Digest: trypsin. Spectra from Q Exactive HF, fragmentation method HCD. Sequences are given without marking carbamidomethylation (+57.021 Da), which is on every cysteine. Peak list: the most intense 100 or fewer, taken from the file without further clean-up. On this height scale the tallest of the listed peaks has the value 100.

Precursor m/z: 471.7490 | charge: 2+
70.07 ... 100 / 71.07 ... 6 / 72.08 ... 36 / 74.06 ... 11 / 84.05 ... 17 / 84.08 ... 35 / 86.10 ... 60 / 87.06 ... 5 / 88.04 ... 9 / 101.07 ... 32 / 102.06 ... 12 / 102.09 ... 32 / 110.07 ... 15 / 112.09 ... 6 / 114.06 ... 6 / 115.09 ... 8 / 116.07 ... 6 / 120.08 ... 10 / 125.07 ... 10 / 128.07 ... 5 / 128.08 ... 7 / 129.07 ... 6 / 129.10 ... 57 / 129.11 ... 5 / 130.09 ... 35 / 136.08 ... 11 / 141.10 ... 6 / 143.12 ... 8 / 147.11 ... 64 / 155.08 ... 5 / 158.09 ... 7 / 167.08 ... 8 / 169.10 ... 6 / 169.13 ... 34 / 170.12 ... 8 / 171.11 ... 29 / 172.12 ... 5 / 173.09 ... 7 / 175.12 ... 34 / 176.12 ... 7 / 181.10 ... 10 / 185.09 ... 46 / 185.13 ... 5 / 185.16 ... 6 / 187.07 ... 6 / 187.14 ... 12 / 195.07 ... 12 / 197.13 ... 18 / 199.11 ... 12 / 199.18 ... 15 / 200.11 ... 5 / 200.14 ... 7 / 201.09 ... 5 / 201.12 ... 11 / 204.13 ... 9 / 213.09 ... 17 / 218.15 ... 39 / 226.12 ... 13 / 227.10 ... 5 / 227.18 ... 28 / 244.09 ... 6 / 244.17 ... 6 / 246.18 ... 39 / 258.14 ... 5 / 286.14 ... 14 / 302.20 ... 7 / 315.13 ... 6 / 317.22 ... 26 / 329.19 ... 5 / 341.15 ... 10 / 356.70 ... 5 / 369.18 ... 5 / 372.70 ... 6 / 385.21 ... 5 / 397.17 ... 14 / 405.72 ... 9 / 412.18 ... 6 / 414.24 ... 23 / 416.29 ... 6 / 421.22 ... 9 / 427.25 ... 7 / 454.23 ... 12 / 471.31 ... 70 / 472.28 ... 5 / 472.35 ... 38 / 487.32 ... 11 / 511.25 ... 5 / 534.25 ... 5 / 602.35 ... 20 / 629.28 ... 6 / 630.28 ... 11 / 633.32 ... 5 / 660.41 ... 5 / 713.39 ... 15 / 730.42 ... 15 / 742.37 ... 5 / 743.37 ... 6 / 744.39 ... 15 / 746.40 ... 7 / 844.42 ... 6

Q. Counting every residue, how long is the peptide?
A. Residue count: 9.

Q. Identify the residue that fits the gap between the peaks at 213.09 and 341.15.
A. A residue mass of 128.06, that of glutamine (Q), matches the observed gap of 128.06.

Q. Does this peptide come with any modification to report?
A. None to report.

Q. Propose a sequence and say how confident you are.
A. DPQDAVVAK
Posterior probability: 99%

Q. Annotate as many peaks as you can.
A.
P immonium	70.07
P immonium isotope	71.07
V immonium	72.08
Q-NH3 immonium	84.05
K-NH3 immonium	84.08
a1+	88.04
Q immonium	101.07
y1-H2O+	129.10
y1-NH3+	130.09
y1+	147.11
a2+	185.09
b2-H2O+	195.07
y2-H2O+	200.14
y2-NH3+	201.12
b2+	213.09
y2+	218.15
y5++	244.17
internal DAV	286.14
internal QDA	315.13
y3+	317.22
b3+	341.15
y7-H2O++	356.70
internal DAVV	385.21
y8-NH3++	405.72
internal PQDA	412.18
y8++	414.24
y4+	416.29
y5+	487.32
internal PQDAV	511.25
y6+	602.35
y7-NH3+	713.39
y7+	730.42

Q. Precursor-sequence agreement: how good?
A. Theoretical m/z 471.7482; mass error +1.7 ppm.

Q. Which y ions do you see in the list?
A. y1, y2, y3, y4, y5, y6, y7 and y8.

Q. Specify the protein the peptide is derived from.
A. Ubiquitin-conjugating enzyme E2 21 (ubc-21, P52484, Caenorhabditis elegans), residues 138 to 146; number of other genes with the same peptide: 1.